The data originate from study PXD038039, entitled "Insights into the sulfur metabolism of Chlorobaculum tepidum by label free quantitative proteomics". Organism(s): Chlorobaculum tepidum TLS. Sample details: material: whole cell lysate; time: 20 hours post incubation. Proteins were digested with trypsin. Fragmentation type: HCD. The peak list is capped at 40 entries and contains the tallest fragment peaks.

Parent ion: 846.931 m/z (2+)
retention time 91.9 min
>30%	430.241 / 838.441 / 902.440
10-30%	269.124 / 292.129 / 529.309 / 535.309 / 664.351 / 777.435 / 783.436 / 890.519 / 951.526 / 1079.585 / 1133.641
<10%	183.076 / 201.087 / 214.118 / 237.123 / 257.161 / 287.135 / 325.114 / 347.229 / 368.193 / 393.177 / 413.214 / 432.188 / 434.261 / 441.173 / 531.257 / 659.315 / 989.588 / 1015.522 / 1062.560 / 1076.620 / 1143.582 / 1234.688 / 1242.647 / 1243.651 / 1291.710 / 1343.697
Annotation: y3 = 347.229 | y4 = 434.261 | y5 = 535.309 | y6 = 664.351 | y7 = 777.435 | y8 = 890.519 | y9 = 989.588 | y10 = 1076.620 | y11 = 1133.641 | y12 = 1234.688 | y13 = 1291.710 | b2 = 201.087 | b2-H2O = 183.076 | b5-H2O = 441.173
Sequence: EASNGTGSVIIETSSIK
Probability: 0.90
Theoretical neutral mass: 1691.8578 Da; Explained intensity: 27%; Bonds covered: 12 of 16; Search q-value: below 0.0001; Protein's organism: Chlorobaculum tepidum; Observed mass: 1691.847 Da; Order not shown by the fragments: E1-A2, S3-N4, S15-K17
Looks chimeric with: VGGATYQIPM[Oxidation]EVPASR [z=2] - b3 = 214.118 | y4 = 430.241 | y5 = 529.309 | y8 = 902.440 | y9 = 1015.522 | y10 = 1143.582